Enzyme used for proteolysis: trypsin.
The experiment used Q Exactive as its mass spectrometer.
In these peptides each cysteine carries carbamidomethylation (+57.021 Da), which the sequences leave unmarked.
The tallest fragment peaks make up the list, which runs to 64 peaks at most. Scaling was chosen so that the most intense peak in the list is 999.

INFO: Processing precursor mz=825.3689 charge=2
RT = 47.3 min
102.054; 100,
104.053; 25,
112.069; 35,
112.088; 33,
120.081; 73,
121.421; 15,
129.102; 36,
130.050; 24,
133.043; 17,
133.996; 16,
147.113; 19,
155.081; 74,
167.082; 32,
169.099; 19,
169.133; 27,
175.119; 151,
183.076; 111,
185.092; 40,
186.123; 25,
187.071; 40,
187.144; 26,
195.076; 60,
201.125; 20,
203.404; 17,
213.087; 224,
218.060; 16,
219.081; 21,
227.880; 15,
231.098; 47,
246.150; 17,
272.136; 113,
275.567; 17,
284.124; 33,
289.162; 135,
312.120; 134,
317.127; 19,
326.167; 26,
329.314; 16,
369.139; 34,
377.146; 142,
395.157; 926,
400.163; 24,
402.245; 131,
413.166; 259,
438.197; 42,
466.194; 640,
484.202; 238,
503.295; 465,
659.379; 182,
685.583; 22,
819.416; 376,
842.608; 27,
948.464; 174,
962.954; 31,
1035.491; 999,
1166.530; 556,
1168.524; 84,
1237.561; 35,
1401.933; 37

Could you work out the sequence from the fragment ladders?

Charge 2+ and m/z 825.3689 put the neutral mass of the precursor at 1648.723 Da.

Reading the y ions from the C-terminus, with water plus a proton (19.018) as the start:
y1 175.119: +156.101 = R
y2 289.162: +114.043 = N
y3 402.245: +113.083 = L/I
y4 503.295: +101.050 = T
y 659.379: +156.084 = a gap (could be R, or G + V, in either order)
y 819.416: +160.037 = C(+57.02)
y 948.464: +129.048 = E
y 1035.491: +87.027 = S
y 1166.530: +131.039 = M
y 1237.561: +71.031 = A
MH+ minus the last y ion: 412.17 = a gap, left open

Take a proton (1.007) as the start and read the b series from the N-terminus:
b 183.076: +182.069 = a gap, left open
b 312.120: +129.044 = E
b 413.166: +101.046 = T
b 484.202: +71.036 = A

From these steps alone: [182.069]ETAMSEC[156.084]TLNR. L stands for leucine or isoleucine, which have the same mass.

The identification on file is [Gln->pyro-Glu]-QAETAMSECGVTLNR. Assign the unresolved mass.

Gap 182.069 -> [Gln->pyro-Glu]-QA (182.069)
Gap 156.084 -> GV (156.090)
Calculated mass 1648.719 Da; observed 1648.723 Da.

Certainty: 99%
Labelled peaks: [(102.054, "immonium E"), (104.053, "immonium M"), (112.088, "immonium R-NH3"), (133.043, "immonium C(cam)"), (155.081, "a2+"), (175.119, "y1+"), (183.076, "b2+"), (201.125, "internal-VT"), (213.087, "internal-ET-H2O"), (218.060, "internal-CG"), (219.081, "internal-MS"), (231.098, "internal-ET"), (272.136, "y2-NH3+"), (284.124, "a3+"), (289.162, "y2+"), (312.120, "b3+"), (317.127, "internal-CGV"), (395.157, "b4-H2O+"), (402.245, "y3+"), (413.166, "b4+"), (466.194, "b5-H2O+"), (484.202, "b5+"), (503.295, "y4+"), (659.379, "y6+"), (819.416, "y7+"), (948.464, "y8+"), (1035.491, "y9+"), (1166.530, "y10+"), (1237.561, "y11+")]